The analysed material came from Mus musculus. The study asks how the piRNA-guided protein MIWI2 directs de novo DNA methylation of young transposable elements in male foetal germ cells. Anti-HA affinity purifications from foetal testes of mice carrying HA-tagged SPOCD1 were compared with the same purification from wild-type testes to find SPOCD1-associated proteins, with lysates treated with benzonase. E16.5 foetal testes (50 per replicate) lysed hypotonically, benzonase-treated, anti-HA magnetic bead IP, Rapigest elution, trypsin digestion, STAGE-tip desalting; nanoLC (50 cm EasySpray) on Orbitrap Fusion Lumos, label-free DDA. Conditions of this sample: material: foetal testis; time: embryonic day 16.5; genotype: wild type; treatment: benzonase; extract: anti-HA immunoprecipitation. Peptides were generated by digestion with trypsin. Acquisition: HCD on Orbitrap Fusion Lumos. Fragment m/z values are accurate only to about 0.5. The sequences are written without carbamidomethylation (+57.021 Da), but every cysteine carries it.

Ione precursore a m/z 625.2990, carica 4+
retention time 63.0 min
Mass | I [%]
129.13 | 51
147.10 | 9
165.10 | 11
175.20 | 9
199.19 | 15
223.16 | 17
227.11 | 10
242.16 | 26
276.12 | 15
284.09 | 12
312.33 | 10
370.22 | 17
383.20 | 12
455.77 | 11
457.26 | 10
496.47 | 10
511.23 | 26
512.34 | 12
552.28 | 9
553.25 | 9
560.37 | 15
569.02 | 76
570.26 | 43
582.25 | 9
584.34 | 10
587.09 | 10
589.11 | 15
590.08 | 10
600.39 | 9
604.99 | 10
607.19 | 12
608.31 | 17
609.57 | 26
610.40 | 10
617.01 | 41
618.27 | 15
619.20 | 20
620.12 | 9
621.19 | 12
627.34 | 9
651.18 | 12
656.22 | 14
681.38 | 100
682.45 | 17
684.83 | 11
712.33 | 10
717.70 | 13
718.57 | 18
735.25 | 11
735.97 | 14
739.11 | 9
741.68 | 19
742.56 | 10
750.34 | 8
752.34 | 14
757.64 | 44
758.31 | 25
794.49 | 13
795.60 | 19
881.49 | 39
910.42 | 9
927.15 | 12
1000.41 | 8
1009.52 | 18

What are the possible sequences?
M(+15.99)QAGEIGEMKDGVPEGTQLQAHR, probability 0.95; or MQAGEIGEM(+15.99)KDGVPEGTQLQAHR, probability 0.05
These differ only in where the modification sits.

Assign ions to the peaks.
| m/z | ion |
|---|---|
| 175.20 | y1 |
| 276.12 | b2 |
| 312.33 | y2 |
| 383.20 | y3 |
| 511.23 | y4 |
| 569.02 | y10^2 |
| 752.34 | y6 |
| 910.42 | y8 |
| 927.15 | y17^2 |